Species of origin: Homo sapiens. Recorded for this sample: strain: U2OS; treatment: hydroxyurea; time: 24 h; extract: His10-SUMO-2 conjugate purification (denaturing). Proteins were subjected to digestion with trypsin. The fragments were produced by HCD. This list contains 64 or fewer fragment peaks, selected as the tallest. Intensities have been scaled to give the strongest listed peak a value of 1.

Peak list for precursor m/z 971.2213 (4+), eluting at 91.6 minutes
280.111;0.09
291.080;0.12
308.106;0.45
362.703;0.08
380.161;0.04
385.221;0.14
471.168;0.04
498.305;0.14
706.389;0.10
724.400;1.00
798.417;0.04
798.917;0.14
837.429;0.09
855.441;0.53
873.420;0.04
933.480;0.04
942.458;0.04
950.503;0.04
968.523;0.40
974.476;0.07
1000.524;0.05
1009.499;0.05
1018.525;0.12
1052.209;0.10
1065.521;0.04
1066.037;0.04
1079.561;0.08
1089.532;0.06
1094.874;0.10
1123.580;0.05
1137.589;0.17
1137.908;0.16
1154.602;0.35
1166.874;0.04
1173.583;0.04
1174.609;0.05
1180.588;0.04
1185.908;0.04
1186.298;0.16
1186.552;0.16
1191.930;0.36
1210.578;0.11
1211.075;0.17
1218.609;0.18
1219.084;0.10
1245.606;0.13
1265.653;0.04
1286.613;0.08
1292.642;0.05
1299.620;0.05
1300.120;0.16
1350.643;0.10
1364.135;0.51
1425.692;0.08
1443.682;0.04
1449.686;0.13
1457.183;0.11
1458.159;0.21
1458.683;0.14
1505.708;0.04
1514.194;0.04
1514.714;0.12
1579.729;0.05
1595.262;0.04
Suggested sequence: FC[Carbamidomethyl]YQETPGPREALSRLQELC[Carbamidomethyl]YQWLMPELHTK as its M+1 isotope
Match probability: 90%
Modified residues: carbamidomethylation on C2 and carbamidomethylation on C20
Chemical formula: C173H262N46O50S3
Calculated mass: 3879.8535 Da
Protein's organism: Homo sapiens
Measured neutral mass: 3880.856 Da (M+1 peak)
Fragment assignments:
280.111;0.09 = a2
291.080;0.12 = ?
308.106;0.45 = b2
362.703;0.08 = y6++
380.161;0.04 = ?
385.221;0.14 = y3
471.168;0.04 = b3
498.305;0.14 = y4
706.389;0.10 = y6-H2O
724.400;1.00 = y6
798.417;0.04 = ?
798.917;0.14 = ?
837.429;0.09 = y7-H2O
855.441;0.53 = y7
873.420;0.04 = ?
933.480;0.04 = ?
942.458;0.04 = ?
950.503;0.04 = y8-H2O
968.523;0.40 = y8
974.476;0.07 = ?
1000.524;0.05 = ?
1009.499;0.05 = b24+++
1018.525;0.12 = ?
1052.209;0.10 = ?
1065.521;0.04 = ?
1066.037;0.04 = ?
1079.561;0.08 = ?
1089.532;0.06 = ?
1094.874;0.10 = y27+++
1123.580;0.05 = ?
1137.589;0.17 = y28+++
1137.908;0.16 = ?
1154.602;0.35 = y9
1166.874;0.04 = ?
1173.583;0.04 = ?
1174.609;0.05 = ?
1180.588;0.04 = ?
1185.908;0.04 = ?
1186.298;0.16 = ?
1186.552;0.16 = ?
1191.930;0.36 = y29+++
1210.578;0.11 = ?
1211.075;0.17 = ?
1218.609;0.18 = ?
1219.084;0.10 = ?
1245.606;0.13 = b30+++
1265.653;0.04 = y10-NH3
1286.613;0.08 = ?
1292.642;0.05 = ?
1299.620;0.05 = ?
1300.120;0.16 = b21++
1350.643;0.10 = ?
1364.135;0.51 = b22++
1425.692;0.08 = ?
1443.682;0.04 = ?
1449.686;0.13 = ?
1457.183;0.11 = b23++
1458.159;0.21 = ?
1458.683;0.14 = ?
1505.708;0.04 = ?
1514.194;0.04 = ?
1514.714;0.12 = ?
1579.729;0.05 = ?
1595.262;0.04 = ?